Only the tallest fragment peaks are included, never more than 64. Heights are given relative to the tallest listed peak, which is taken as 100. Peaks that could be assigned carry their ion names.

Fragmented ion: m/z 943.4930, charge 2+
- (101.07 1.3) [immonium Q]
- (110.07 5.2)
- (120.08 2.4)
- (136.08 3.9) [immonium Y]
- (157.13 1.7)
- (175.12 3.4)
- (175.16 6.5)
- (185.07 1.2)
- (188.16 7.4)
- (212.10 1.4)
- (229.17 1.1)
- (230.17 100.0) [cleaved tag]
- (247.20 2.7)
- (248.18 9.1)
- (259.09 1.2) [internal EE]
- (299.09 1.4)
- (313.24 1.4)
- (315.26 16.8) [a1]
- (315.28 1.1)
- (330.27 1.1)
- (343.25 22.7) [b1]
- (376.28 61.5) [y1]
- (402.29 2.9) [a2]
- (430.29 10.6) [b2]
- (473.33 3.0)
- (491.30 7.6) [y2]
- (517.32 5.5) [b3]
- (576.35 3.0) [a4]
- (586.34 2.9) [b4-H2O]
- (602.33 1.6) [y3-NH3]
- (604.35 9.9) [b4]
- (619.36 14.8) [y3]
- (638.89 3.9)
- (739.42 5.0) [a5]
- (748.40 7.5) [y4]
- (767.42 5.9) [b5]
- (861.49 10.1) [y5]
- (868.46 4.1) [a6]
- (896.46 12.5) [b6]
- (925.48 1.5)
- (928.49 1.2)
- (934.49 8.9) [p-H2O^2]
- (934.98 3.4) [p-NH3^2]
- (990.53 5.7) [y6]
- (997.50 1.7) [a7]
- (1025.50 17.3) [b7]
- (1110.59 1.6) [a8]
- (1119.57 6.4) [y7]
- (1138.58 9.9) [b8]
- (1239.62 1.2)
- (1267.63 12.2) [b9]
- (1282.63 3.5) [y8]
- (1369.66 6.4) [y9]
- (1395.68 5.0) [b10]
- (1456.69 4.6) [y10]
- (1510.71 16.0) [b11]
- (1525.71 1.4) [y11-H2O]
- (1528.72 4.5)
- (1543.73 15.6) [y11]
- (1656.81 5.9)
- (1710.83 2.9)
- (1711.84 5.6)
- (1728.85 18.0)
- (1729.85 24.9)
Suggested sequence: (tmt)-ISSSYEELEQDK(tmt) (confidence 99%)
Calculated monoisotopic mass: 1884.9722 Da
Bond coverage: 11 of 11
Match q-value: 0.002
Source protein: 26S proteasome regulatory subunit RPN6 (PF3D7_1402300, Q8IM66)
Position in protein: 363-374
Taxon: Plasmodium falciparum
Precursor neutral mass: 1884.971 Da
Stretches of unproven order: none

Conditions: This sample is of Plasmodium falciparum origin. The study characterises the rhoptry protein ARO and its interacting protein AIP in Plasmodium falciparum and their role in red blood cell invasion. Proximity biotinylation (DiQ-BioID) was used: parasites expressing PfAIP-2xFKBP-GFP and a mCherry-FRB-BirA* ligase were split into rapalog-treated and untreated cultures, biotinylated proteins were enriched and compared by TMT labelling. Experimental condition: material: schizont-infected erythrocytes; genotype: PfAIP-2xFKBP-GFP with mCherry-FRB-BirA* ligase; extract: streptavidin enrichment of biotinylated proteins; method: TMT labelling, nanoLC-MS/MS Q Exactive Plus, positive DDA; mixed samples: rapalog-treated and untreated. enzyme=trypsin.